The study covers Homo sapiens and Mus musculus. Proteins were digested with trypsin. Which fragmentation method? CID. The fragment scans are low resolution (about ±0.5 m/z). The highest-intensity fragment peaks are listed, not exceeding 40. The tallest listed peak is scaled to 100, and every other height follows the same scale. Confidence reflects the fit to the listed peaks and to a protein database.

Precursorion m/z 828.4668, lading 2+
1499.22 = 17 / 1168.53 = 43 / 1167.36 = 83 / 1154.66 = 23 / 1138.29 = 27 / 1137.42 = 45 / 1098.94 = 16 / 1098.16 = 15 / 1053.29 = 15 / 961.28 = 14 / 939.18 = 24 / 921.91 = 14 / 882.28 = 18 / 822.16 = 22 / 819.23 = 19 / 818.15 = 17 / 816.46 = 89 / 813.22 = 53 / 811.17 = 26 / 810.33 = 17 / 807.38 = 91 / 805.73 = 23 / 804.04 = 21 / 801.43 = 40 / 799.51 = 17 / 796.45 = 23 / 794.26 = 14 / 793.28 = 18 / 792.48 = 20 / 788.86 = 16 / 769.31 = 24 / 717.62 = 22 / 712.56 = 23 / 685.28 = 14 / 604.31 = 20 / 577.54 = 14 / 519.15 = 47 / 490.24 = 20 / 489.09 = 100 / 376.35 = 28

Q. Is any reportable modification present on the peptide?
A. Yes, modified as follows: a TMT 6/10/11-plex tag on the N-terminus and a TMT 6/10/11-plex tag on K11.

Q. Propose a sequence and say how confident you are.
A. (+229.16)-SSDSYAVIDLK(+229.16)
Estimated confidence: almost certain

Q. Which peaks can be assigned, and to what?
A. 489.09 is y2 | 604.31 is y3 | 717.62 is y4 | 816.46 is y5 | 1137.42 is y8 | 519.15 is b3 | 769.31 is b5 | 939.18 is b7 | 1167.36 is b9 | 799.51 is y5-NH3 | 822.16 is b6-H2O | 376.35 is y1 or a2 | 819.23 is precursor-H2O 2+ | 490.24 is y2 iso1 | 1138.29 is y8 iso1 | 1168.53 is b9 iso1

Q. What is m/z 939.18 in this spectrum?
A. The peak at m/z 939.18 is b7: the first 7 residues (SSDSYAV), charge 1+.

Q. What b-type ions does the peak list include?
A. b3, b5, b7 and b9.